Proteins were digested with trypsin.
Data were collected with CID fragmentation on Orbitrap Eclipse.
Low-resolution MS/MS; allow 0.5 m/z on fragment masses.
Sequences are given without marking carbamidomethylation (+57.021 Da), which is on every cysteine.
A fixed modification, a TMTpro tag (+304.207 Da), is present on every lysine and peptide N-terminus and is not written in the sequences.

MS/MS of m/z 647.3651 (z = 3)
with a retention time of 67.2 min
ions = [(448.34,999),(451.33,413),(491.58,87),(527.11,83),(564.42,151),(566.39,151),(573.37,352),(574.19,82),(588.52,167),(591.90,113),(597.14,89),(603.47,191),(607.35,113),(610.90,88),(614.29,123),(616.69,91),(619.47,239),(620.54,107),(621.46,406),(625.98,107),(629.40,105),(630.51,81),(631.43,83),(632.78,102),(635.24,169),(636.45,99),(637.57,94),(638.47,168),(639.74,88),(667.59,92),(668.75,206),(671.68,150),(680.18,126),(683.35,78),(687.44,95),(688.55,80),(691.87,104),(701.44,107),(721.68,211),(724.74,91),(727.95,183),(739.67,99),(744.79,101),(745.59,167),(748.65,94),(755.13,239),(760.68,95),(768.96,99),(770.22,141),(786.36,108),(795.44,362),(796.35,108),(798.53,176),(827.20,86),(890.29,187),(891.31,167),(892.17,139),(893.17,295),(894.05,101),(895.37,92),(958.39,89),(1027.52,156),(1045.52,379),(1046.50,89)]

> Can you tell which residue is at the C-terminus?
The residue is lysine (K).

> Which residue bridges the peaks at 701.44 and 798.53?
Gap: 97.09 | Match: proline (P) | Residue mass: 97.05

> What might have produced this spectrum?
DLFDYSPPLHK [99%]

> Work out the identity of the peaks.
y5^2 448.34, y1 451.33, y7^2 573.37, y2 588.52, y3-18 683.35, y3 701.44, b10^2 745.59, b4 795.44, b4+i 796.35, y4 798.53, b6-18 1027.52, b6 1045.52, b6+i 1046.50

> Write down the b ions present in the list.
b4, b6 and b10.

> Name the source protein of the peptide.
Bcl-2-associated transcription factor 1 (BCLAF1, Q9NYF8), residues 507 to 517.

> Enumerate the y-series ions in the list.
y1, y2, y3, y4, y5 and y7.